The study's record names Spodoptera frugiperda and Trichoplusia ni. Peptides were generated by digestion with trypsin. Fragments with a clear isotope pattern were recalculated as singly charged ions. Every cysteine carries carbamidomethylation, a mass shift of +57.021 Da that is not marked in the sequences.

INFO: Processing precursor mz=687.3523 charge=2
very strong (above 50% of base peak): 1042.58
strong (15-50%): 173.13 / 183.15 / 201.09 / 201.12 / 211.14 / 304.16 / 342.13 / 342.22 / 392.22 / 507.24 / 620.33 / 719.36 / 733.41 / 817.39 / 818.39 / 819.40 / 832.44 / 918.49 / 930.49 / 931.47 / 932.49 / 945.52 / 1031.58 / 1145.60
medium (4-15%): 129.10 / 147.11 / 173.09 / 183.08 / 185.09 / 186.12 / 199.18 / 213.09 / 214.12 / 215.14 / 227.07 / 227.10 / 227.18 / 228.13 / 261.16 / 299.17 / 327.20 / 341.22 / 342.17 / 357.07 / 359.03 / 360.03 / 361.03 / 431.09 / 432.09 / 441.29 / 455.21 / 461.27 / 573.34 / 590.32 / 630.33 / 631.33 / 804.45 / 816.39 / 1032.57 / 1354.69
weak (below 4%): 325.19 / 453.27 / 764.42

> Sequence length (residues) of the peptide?
It has 12 residues.

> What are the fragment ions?
147.11	y1 +K
261.16	y2 +N
461.27	y4 +SI
590.32	y5 +E
719.36	y6 +E
832.44	y7 +I
945.52	y8 +L
1042.58	y9 +P
201.09	b2 +EA
129.10	y1-H2O
183.08	b2-H2O
173.09	a2
453.27	int. PLIE

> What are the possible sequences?
EAMPLIEESINK 99%

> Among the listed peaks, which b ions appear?
b2.

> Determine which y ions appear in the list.
y1, y2, y4, y5, y6, y7, y8 and y9.